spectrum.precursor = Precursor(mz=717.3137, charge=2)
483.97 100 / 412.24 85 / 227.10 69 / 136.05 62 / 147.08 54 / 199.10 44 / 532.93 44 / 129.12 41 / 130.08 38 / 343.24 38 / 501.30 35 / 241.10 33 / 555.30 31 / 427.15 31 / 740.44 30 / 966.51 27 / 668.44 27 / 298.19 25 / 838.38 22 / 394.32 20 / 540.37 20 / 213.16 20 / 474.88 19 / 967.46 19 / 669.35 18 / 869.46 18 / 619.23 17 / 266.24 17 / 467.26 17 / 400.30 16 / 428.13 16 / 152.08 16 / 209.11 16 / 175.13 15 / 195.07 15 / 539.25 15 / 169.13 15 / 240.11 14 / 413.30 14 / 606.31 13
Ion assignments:
129.12	y1-H2O
147.08	y1
213.16	a2
241.10	b2
343.24	y3
412.24	y4-H3PO4
413.30	y4-H3PO4 iso1
467.26	b4
483.97	y9-H3PO4(2+)
532.93	y9(2+)
540.37	y5-H3PO4
668.44	precursor-H3PO4(2+)
740.44	y7-H3PO4
838.38	y7
869.46	y8-H3PO4
966.51	y9-H3PO4
967.46	y8
Call: (-18.01)-EEEPEAEKS(+79.97)PVK (confidence 99%)
PTMs: dehydration on the N-terminus and phosphorylation on S9
Molecular formula: C58H93N14O26P
Calculated monoisotopic mass: 1432.6123 Da
Share of listed intensity explained: 51%
Backbone bonds with an ion: 6 of 11
From protein: Neurofilament medium polypeptide (Nefm, P08553)
Organism: Mus musculus
Order taken from the database: E1-E2, A6-S9, P10-V11

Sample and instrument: organism=Mus musculus. Recorded on Orbitrap Fusion Lumos. The fragment scans are low resolution (about ±0.5 m/z).